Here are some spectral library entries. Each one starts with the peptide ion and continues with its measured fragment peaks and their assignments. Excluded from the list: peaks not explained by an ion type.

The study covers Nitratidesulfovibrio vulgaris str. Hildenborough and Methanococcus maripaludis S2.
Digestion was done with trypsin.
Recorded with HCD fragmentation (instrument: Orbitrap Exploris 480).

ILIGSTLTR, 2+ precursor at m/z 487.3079
171.113 20 int(IG)
175.120 69 y1
197.129 13 int(TL-H2O)
199.181 485 a2
215.139 29 int(TL)
227.176 309 b2
276.167 10 y2
365.215 18 y7-H2O(2+)
374.224 12 y7(2+)
389.250 15 y3
490.300 34 y4
577.332 104 y5
616.344 26 y6-H2O
617.332 17 y6-NH3
634.353 676 y6
730.416 56 y7-NH3
747.438 999 y7
860.521 169 y8
How sure: high, 99%

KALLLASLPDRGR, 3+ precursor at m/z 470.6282
175.120 141 y1
183.113 81 b2-NH3
194.625 49 y3(2+)
200.141 49 b2
298.215 54 int(ALL)
388.245 80 y3
436.243 186 y8(2+)
464.952 207 prec-NH3(3+)
492.785 416 y9(2+)
549.328 445 y10(2+)
583.296 100 y5-NH3
600.324 60 y5
605.870 808 y11(2+)
641.389 999 y12(2+)
783.420 57 y7-NH3
854.453 66 y8-NH3
How sure: high, 99%